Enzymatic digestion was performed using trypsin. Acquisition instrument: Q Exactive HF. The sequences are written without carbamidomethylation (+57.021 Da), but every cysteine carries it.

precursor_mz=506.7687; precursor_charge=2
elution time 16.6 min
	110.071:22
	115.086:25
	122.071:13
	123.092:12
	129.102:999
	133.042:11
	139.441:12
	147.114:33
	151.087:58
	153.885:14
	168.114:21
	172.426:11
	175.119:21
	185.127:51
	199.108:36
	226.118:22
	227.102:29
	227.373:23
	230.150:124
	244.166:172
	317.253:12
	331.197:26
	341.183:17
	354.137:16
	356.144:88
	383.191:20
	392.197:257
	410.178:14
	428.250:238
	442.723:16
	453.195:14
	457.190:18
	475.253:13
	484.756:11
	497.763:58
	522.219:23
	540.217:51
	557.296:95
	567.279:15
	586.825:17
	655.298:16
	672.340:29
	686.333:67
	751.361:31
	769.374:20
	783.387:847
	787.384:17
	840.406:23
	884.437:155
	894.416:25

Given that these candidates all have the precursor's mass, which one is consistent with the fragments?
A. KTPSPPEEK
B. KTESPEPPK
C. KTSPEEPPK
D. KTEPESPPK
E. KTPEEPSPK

The answer is E.

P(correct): 99%
What each peak is: y1-H2O at 129.10, y1 at 147.11, internal TP at 199.11, internal PE at 227.10, b2 at 230.15, y2 at 244.17, y3 at 331.20, internal PEE at 356.14, y7-H2O++ at 383.19, y7++ at 392.20, y4 at 428.25, y8++ at 442.72, internal PEEP at 453.20, internal TPEE at 457.19, precursor-H2O++ at 497.76, y5 at 557.30, b5-H2O at 567.28, y6 at 686.33, b7-H2O at 751.36, b7 at 769.37, y7 at 783.39, y8 at 884.44